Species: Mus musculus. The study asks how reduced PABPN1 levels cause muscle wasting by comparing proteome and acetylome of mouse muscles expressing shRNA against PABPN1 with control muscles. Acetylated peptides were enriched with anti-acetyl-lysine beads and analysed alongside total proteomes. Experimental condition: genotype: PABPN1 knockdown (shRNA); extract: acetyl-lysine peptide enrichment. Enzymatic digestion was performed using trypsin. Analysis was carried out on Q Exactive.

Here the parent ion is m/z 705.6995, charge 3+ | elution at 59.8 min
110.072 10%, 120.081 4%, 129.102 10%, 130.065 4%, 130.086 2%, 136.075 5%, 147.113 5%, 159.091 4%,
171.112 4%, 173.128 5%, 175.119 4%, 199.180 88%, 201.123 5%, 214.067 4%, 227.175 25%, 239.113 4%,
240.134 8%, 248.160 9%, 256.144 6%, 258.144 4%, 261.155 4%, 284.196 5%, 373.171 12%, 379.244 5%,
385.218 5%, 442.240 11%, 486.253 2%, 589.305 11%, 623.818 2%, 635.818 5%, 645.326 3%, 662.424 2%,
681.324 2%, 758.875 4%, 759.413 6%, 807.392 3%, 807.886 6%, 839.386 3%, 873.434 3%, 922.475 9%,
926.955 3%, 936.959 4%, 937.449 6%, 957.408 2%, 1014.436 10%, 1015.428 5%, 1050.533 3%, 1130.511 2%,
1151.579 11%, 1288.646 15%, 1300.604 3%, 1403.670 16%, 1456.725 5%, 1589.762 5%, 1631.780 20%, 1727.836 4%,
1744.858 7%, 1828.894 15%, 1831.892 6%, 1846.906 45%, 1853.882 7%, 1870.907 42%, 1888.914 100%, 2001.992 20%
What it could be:
  LLGSIDIDHTQYK[+42.0106]FGHTK, high, 99%
PTMs: acetylation on K13 | Molecular formula: C96H147N25O29 | Monoisotopic mass: 2114.0797 Da | Error: -1.4 ppm | Bond coverage: 17 of 17 | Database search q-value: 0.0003 | Measured neutral mass: 2114.077 Da | Stretches of unproven order: none
Ions assigned:
110.072 H immonium
120.081 F immonium
129.102 y1-H2O
130.086 y1-NH3
136.075 Y immonium
147.113 y1
171.112 internal LG
173.128 internal SI-CO
199.180 a2
201.123 internal SI
227.175 b2
239.113 internal HT
240.134 internal LGS-H2O
248.160 y2
258.144 internal LGS
284.196 b3
373.171 internal GSID
385.218 y3
442.240 y4
589.305 y5
635.818 y10-H2O^2+
758.875 y12^2+
759.413 y6
807.392 y13-H2O^2+
807.886 y13-NH3^2+
922.475 y7
1050.533 y8
1151.579 y9
1288.646 y10
1403.670 y11
1631.780 y13
1727.836 y14-NH3
1744.858 y14
1831.892 y15
1870.907 y16-H2O
1888.914 y16
2001.992 y17